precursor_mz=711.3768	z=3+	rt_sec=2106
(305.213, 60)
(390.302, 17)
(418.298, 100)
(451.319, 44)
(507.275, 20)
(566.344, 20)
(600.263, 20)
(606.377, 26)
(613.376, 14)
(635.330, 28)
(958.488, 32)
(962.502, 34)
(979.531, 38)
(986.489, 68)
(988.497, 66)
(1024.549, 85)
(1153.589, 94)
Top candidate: [+304.2071]-ISTTTSEEPC[+57.0215]RDK[+304.2071] [very high, 99%]
Modified residues: a TMTpro tag on the N-terminus, carbamidomethylation on C10 and a TMTpro tag on K13 | Formula: C76[13C]14H152N20[15N]4O32S | Monoisotopic mass: 2131.1076 Da | Precursor mass error: +0.4 ppm | Cleavages seen: 6 of 12 | Protein: T-box transcription factor TBX3 (TBX3, O15119) | Location: 395-407 | Protein's organism: Homo sapiens
What each peak is: 305.21 (tag ion) | 390.30 (a(1)) | 418.30 (b(1)) | 451.32 (y(1)) | 566.34 (y(2)) | 606.38 (b(3)) | 962.50 (y(5)-17) | 979.53 (y(5)) | 1024.55 (b(7)) | 1153.59 (b(8))

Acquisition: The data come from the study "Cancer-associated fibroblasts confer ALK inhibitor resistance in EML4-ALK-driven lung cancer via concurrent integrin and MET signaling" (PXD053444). Sample species: Homo sapiens. Sample conditions: run type: fraction series; extract: whole proteome (no phospho-enrichment); tmt channels: vehicle (DMSO) or ALK inhibitor (AL1), monoculture or coculture with fibroblasts, 4 replicates each; fraction: 11. Digestion protease: trypsin. MS/MS acquired on Q Exactive.